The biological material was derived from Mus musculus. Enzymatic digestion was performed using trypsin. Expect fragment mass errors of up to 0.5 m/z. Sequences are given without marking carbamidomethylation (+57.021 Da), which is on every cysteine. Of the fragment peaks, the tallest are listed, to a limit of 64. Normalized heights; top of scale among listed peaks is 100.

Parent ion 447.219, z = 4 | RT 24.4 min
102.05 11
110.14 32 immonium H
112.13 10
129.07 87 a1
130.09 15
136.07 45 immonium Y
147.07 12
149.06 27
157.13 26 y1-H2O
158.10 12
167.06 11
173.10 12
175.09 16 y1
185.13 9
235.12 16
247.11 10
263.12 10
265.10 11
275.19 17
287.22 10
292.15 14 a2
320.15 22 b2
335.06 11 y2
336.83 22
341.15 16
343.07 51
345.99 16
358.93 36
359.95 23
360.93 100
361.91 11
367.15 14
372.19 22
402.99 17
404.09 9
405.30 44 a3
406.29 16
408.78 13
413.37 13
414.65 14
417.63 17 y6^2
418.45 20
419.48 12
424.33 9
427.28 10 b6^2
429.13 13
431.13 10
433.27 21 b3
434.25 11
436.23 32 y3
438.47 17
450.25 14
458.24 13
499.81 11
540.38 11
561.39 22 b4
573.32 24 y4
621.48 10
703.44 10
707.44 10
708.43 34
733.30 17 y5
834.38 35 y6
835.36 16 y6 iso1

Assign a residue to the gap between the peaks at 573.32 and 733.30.
They sit 159.98 apart, and that matches cysteine (C) with carbamidomethylation (residue mass 160.03).

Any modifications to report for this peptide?
No, there is none to report.

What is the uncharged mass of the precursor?
1784.847 Da, where the mass equals 4 times (m/z − 1.00728).

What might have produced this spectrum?
RYIKEYVTCHTCR
Est. probability: 99%

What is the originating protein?
Eukaryotic translation initiation factor 2 subunit 2 (Eif2s2, Q99L45), residues 271 to 283.

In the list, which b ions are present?
b2, b3, b4 and b6.

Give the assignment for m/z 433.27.
What appears at m/z 433.27 is b3, namely the first 3 residues (RYI), charge 1+.

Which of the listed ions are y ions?
y1, y2, y3, y4, y5 and y6.